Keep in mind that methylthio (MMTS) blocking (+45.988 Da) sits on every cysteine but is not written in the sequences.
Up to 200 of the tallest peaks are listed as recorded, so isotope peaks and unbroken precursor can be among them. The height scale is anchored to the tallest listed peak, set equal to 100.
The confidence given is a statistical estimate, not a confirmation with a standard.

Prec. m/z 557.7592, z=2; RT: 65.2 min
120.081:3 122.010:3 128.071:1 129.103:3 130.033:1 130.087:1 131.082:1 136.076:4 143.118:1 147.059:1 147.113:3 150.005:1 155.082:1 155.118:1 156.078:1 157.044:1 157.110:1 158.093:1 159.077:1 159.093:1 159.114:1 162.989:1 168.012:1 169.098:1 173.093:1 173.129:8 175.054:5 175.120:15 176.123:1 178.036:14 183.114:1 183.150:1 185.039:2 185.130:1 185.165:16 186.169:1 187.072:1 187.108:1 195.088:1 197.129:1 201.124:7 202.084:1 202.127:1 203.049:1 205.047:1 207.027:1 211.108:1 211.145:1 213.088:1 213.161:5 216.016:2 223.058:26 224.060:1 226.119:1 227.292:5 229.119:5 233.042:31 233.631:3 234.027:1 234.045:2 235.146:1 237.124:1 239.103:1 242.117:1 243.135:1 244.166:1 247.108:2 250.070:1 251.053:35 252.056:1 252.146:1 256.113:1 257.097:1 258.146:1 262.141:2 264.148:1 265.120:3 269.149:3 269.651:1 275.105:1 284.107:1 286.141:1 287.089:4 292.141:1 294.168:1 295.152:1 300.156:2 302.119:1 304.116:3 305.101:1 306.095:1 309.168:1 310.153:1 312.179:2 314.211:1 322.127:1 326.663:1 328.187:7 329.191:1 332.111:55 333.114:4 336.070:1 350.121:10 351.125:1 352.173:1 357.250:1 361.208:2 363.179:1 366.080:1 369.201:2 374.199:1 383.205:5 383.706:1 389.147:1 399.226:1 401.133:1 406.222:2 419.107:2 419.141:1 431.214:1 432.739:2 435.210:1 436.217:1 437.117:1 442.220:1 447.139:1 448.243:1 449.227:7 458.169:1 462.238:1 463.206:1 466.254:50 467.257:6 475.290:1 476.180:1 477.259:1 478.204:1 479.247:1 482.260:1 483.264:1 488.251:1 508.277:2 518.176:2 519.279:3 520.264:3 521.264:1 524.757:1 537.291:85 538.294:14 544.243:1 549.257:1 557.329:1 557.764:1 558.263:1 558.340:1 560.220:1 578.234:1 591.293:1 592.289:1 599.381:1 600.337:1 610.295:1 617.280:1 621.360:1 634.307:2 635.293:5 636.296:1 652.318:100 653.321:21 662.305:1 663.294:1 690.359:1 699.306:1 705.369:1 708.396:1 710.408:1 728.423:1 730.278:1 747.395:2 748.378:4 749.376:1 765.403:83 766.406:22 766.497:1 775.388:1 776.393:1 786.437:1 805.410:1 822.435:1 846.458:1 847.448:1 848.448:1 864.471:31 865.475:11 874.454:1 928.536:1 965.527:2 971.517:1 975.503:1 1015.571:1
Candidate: CTVIDAPGHR [99%]
PTMs: only the fixed ones | Chemical formula: C45H75N15O14S2 | Calculated mass: 1113.5059 Da | Precursor mass error: -1.9 ppm | Share of listed intensity explained: 85% | Backbone bonds with an ion: 9 of 9 | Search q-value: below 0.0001 | Precursor neutral mass: 1113.504 Da | Cleavage: one end was not made by the enzyme | Stretches of unproven order: none
Assignments: y1+ +R 175.120; y2+ +H 312.179; y3+ +G 369.201; y4+ +P 466.254; y5+ +A 537.291; y5++ 269.149; y6+ +D 652.318; y6++ 326.663; y7+ +I 765.403; y7++ 383.205; y8+ +V 864.471; y8++ 432.739; y9+ +T 965.527; y9++ 483.264; b2+ +CT 251.053; b3+ +V 350.121; b4+ +I 463.206; b5+ +D 578.234; y1-H2O+ 157.110; y1-NH3+ 158.093; y2-H2O+ 294.168; y2-NH3+ 295.152; y3-NH3+ 352.173; y4-H2O+ 448.243; y4-NH3+ 449.227; y5-NH3+ 520.264; y6-H2O+ 634.307; y6-NH3+ 635.293; y7-H2O+ 747.395; y7-NH3+ 748.378; y7-H2O++ 374.199; y8-H2O+ 846.458; y8-NH3+ 847.448; b2-H2O+ 233.042; b3-H2O+ 332.111; b5-H2O+ 560.220; a1+ 122.010; a2+ 223.058; a3+ 322.127; a4+ 435.210; prec++ 557.764; internal-PG 155.082; internal-DA-CO 159.077; internal-AP 169.098; internal-TV-CO 173.129; internal-TV-H2O 183.114; internal-VI-CO 185.165; internal-DA 187.072; internal-GH 195.088; internal-TV 201.124; internal-VI 213.161; internal-APG 226.119; internal-ID 229.119; internal-PGH 292.141; internal-IDA 300.156; internal-TVI 314.211; internal-VID 328.187; internal-APGH 363.179; internal-VIDA 399.226; y1+ 13C 176.123; internal-VI-CO 13C 186.169; internal-TV 13C 202.127; a2+ 13C 224.060; b2-H2O+ 13C 234.045; b2+ 13C 252.056; y5++ 13C 269.651; internal-VID 13C 329.191; b3-H2O+ 13C 333.114; b3+ 13C 351.125; y7++ 13C 383.706; a4+ 13C 436.217; y4+ 13C 467.257; y5-NH3+ 13C 521.264; y5+ 13C 538.294; prec++ 13C 558.263; y6-NH3+ 13C 636.296; y6+ 13C 653.321; y7-NH3+ 13C 749.376; y7+ 13C 766.406; y8-NH3+ 13C 848.448; y8+ 13C 865.475

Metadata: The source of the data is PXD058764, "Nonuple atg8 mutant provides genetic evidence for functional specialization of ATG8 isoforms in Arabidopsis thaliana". The sample was obtained from Arabidopsis thaliana. The sample: strain: Col-0; material: seedlings, 7-day-old; extract: streptavidin pull-down of biotinylated proteins, on-bead trypsin digest. Protease for the digest: trypsin. Instrument: Orbitrap Exploris 480 (fragmentation by HCD).